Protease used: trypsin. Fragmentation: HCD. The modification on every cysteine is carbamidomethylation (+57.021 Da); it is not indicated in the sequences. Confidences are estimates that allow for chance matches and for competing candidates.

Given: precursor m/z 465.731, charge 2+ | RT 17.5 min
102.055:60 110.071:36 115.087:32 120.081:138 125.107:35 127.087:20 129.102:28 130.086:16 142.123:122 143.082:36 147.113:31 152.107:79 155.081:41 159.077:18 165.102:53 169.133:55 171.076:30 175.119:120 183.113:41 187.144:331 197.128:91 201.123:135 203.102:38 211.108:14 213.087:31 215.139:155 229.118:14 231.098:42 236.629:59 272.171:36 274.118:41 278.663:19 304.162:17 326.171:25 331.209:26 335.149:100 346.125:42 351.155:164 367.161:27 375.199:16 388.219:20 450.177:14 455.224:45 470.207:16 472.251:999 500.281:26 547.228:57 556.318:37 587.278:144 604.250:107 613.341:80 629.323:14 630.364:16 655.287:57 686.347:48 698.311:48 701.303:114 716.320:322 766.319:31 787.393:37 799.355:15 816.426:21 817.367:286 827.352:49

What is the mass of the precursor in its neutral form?
The calculation (m/z − 1.00728) × 2 returns 929.447 Da.

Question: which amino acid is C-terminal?
Arginine, symbol R.

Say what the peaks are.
{"y1": 175.119, "y2": 304.162, "y3": 375.199, "y4": 472.251, "y4^2": 236.629, "y5": 587.278, "y6": 716.320, "y7": 817.367, "b2": 215.139, "y4-NH3": 455.224, "y6-H2O": 698.311, "y7-H2O": 799.355, "b2-H2O": 197.128, "b3-H2O": 326.171, "a2": 187.144, "internal TE-CO": 203.102, "internal DP": 213.087, "internal TE": 231.098, "internal TED": 346.125, "imm E": 102.055}

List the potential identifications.
LTEDPAER
Confidence: 99%
Likely co-fragmented peptide: EVPGPDCR (2+, m/z 465.21): b2 229.118, y2 335.149, y3 450.177, y4 547.228, y5 604.250, y6 701.303